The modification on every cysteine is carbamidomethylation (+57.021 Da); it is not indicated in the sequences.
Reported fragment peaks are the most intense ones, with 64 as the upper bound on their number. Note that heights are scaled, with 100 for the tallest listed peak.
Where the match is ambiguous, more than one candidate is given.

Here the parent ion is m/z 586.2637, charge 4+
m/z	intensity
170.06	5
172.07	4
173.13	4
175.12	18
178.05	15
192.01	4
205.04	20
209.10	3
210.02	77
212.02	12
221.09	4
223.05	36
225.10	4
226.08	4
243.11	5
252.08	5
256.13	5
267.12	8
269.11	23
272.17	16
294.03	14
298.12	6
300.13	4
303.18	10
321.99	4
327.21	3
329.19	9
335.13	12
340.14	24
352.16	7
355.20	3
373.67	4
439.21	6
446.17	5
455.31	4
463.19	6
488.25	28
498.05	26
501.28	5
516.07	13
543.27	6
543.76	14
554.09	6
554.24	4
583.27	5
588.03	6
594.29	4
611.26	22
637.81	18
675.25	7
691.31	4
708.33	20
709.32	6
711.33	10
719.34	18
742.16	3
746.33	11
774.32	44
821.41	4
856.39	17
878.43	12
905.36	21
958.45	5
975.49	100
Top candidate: MHAVN(deam)GYMYGNQPGLNMCKR 0.99
Theoretical neutral mass: 2341.0224 Da; Intensity explained: 53%; Backbone bonds with an ion: 14 of 19; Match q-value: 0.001; Source protein: Ferroxidase HEPHL1 (HEPHL1, Q6MZM0); Protein positions: 621-640
Fragment matches: y8 at 975.49; b7 at 774.32; y8^2 at 488.25; b3 at 340.14; b2 at 269.11; b6 at 611.26; b8 at 905.36; y5 at 708.33; y1 at 175.12; y11^2 at 637.81; y12^2 at 719.34; y9-NH3^2 at 543.76; int. YGN at 335.13; y7 at 878.43; a7 at 746.33; b4 at 439.21; int. YGNQ at 463.19; y8-NH3 at 958.45; a6 at 583.27; int. NQ at 243.11; int. GNQ at 300.13; int. GY at 221.09; y4 at 594.29; y5-NH3 at 691.31; int. GN at 172.07; b5 at 554.24; y6 at 821.41; int. HA at 209.10

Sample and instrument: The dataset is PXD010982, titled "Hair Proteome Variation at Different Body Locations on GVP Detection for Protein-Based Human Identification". Organism: Homo sapiens. Sample details: material: hair. The protein sample was treated with trypsin for digestion. How were the spectra acquired? On Q Exactive, using HCD.